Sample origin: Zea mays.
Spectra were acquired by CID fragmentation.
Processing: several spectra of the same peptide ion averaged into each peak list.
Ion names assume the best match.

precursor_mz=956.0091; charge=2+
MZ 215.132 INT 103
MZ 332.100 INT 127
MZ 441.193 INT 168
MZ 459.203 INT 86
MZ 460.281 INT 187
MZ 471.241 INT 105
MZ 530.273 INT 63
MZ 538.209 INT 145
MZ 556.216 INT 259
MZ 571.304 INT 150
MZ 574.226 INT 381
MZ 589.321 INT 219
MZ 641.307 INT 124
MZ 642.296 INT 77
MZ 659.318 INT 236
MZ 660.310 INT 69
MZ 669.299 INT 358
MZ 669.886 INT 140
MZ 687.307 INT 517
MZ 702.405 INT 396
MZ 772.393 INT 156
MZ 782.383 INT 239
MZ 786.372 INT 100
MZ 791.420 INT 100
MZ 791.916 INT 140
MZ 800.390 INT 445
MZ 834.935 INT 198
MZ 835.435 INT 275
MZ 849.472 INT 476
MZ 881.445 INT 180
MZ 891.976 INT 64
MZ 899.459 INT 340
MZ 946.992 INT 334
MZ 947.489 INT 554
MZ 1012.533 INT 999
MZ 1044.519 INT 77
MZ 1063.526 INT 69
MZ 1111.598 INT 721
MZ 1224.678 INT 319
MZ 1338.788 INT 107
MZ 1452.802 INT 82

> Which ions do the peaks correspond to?
* 460.28 = y4
* 589.32 = y5 +E
* 702.41 = y6 +I
* 849.47 = y7 +F
* 1012.53 = y8 +Y
* 1111.60 = y9 +V
* 1224.68 = y10 +L
* 1452.80 = y12 +DL
* 791.42 = y13^2 +E
* 834.94 = y14^2 +S
* 459.20 = b4
* 574.23 = b5 +D
* 687.31 = b6 +L
* 800.39 = b7 +L
* 899.46 = b8 +V
* 571.30 = y5-H2O
* 441.19 = b4-H2O
* 556.22 = b5-H2O
* 669.30 = b6-H2O
* 782.38 = b7-H2O
* 881.45 = b8-H2O
* 1044.52 = b9-H2O
* 215.13 = a2
* 659.32 = a6
* 772.39 = a7
* 946.99 = precursor-H2O^2
* 947.49 = precursor-NH3^2
* 332.10 = SED internal
* 471.24 = EDLL internal
* 660.31 = a6 M+1
* 791.92 = y13^2 M+1
* 835.44 = y14^2 M+1

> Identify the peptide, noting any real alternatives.
1. ELSEDLLVYFIEQGKK (confidence 99%)